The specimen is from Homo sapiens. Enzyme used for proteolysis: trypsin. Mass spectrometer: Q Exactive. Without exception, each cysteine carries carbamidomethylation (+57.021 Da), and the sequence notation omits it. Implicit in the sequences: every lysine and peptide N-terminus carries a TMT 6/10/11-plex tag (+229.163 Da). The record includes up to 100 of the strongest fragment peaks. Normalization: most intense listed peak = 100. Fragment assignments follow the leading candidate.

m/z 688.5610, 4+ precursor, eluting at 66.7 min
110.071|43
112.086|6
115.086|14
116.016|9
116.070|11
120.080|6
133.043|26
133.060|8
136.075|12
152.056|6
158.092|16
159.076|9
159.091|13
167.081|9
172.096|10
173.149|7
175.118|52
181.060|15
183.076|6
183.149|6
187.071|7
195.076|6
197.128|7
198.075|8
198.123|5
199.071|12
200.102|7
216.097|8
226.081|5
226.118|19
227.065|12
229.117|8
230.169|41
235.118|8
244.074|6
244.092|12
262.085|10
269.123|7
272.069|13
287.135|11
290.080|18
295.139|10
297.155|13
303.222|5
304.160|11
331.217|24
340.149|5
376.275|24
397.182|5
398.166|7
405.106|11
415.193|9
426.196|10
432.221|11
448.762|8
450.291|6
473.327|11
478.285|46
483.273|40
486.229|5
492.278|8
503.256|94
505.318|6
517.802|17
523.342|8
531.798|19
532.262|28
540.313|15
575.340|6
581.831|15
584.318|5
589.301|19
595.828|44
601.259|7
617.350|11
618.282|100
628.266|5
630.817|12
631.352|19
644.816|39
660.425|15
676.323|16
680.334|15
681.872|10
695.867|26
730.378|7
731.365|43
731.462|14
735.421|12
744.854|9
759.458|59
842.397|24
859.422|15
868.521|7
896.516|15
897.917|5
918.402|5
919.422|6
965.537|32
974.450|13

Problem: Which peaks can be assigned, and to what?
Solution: y1 at 175.118, y2 at 304.160, y3 at 432.221, y4 at 503.256, y5 at 618.282, y6 at 731.365, y7 at 859.422, y8 at 974.450, b1 at 331.217, b2 at 478.285, b3 at 575.340, b5 at 759.458, b6 at 896.516, b6^2 at 448.762, b7^2 at 532.262, b9^2 at 644.816, b10^2 at 680.334, b11^2 at 744.854, y1-NH3 at 158.092, y2-NH3 at 287.135, y3-NH3 at 415.193, y4-NH3 at 486.229, y5-NH3 at 601.259, y7-NH3 at 842.397, b7-H3PO4 at 965.537, b7-H3PO4^2 at 483.273, b8-H3PO4^2 at 531.798, b9-H3PO4^2 at 595.828, b10-H3PO4^2 at 631.352, b11-H3PO4^2 at 695.867, b14-H3PO4^2 at 897.917, a1 at 303.222, a2 at 450.291, a5 at 731.462, a6 at 868.521, int(DA-CO) at 159.076, int(DA) at 187.071, int(PQ-CO) at 198.123, int(QA) at 200.102, int(DQ-CO) at 216.097, int(PQ) at 226.118, int(LD) at 229.117, int(DQ) at 244.092, int(EC-CO) at 262.085, int(EC-H2O) at 272.069, int(EC) at 290.080, int(PQA) at 297.155, int(CED) at 405.106, int(PQAE) at 426.196, imm H at 110.071, imm R-NH3 at 112.086, imm F at 120.080, imm C(cam) at 133.043, intact tag at 230.169

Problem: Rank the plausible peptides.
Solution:
#1 TFPLAHS[Phospho]PQAECEDQLDAQER (firm)

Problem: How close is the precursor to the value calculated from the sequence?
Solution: The calculated m/z equals 688.5625; accordingly, the error equals -2.2 ppm.

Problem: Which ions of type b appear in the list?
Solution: b1, b2, b3, b5, b6, b7, b9, b10 and b11.

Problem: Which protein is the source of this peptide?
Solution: KAT8 regulatory NSL complex subunit 1 (KANSL1, Q7Z3B3), residues 1039 to 1059.

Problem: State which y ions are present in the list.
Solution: y1, y2, y3, y4, y5, y6, y7 and y8.